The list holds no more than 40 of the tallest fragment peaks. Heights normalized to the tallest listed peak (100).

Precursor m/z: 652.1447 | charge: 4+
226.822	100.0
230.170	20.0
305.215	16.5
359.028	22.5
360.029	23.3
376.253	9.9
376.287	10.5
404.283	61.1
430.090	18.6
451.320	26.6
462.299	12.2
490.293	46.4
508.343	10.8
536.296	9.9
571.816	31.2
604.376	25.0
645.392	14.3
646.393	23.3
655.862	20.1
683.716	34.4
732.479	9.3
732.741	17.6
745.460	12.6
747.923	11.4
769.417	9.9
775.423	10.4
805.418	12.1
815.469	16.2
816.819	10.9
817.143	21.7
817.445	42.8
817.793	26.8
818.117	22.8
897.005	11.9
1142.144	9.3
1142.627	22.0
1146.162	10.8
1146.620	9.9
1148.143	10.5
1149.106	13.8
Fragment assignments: 451.32 [y1], 732.48 [y8++], 536.30 [b7++], 1142.63 [b8], 571.82 [b8++], 655.86 [b10++], 747.92 [b12++], 305.22 [cleaved tag]
ID: (tmtpro)-RSHDGLTAPAIAVEK(tmtpro)K(tmtpro) - fairly confident, 90%
Elemental formula: C97[13C]21H200N26[15N]6O32 | Calculated mass: 2604.5533 Da | Protein: Large ribosomal subunit protein bL32 (rpmF, Q6MLJ4) | Protein positions: 17-32 | Species: Bdellovibrio bacteriovorus | Order not fixed by the main ion series: R1-T7, P9-A10, I11-A12, V13-K15

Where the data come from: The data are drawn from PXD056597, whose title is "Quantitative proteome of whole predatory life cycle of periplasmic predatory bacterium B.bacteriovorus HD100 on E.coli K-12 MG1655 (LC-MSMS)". Sample origin: Bdellovibrio bacteriovorus HD100. The digesting enzyme was trypsin. Which instrument? Orbitrap Fusion Lumos.